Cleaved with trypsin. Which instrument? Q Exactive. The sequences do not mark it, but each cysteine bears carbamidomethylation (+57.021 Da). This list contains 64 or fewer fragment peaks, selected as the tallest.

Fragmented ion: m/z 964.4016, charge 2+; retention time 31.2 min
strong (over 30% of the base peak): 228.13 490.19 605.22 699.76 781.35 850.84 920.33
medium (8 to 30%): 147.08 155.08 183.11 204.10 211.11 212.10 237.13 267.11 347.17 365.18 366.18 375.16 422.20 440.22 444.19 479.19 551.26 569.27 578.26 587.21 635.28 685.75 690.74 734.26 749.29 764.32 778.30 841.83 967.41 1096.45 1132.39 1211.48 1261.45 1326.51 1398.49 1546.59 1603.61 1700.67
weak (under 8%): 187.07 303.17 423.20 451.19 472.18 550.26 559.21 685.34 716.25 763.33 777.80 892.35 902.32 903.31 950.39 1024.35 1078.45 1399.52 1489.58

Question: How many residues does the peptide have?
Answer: Residues: 18.

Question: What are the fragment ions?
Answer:
* 147.08 = y1
* 204.10 = y2
* 303.17 = y3
* 440.22 = y4
* 569.27 = y5
* 781.35 = y7
* 967.41 = y9
* 1096.45 = y10
* 1211.48 = y11
* 1326.51 = y12
* 1489.58 = y13
* 1546.59 = y14
* 1603.61 = y15
* 1700.67 = y16
* 850.84 = y16^2
* 228.13 = b2
* 187.07 = y2-NH3
* 423.20 = y4-NH3
* 551.26 = y5-H2O
* 763.33 = y7-H2O
* 764.32 = y7-NH3
* 950.39 = y9-NH3
* 1078.45 = y10-H2O
* 841.83 = y16-H2O^2
* 211.11 = b2-NH3
* 365.18 = b4-NH3
* 422.20 = b5-NH3
* 155.08 = int. PG
* 212.10 = int. NP
* 237.13 = int. HV
* 267.11 = int. EH
* 366.18 = int. EHV
* 375.16 = int. PGGY
* 479.19 = int. PDEH
* 490.19 = int. PGGYD
* 578.26 = int. PDEHV
* 605.22 = int. PGGYDD
* 635.28 = int. PDEHVG

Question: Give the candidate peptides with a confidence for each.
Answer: LNPGGYDDEGEPDEHVGQ (confidence 99%)

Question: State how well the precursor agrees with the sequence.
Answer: theoretical_mz=964.4007; error=+1.0 ppm.

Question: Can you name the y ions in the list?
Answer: y1, y2, y3, y4, y5, y7, y9, y10, y11, y12, y13, y14, y15 and y16.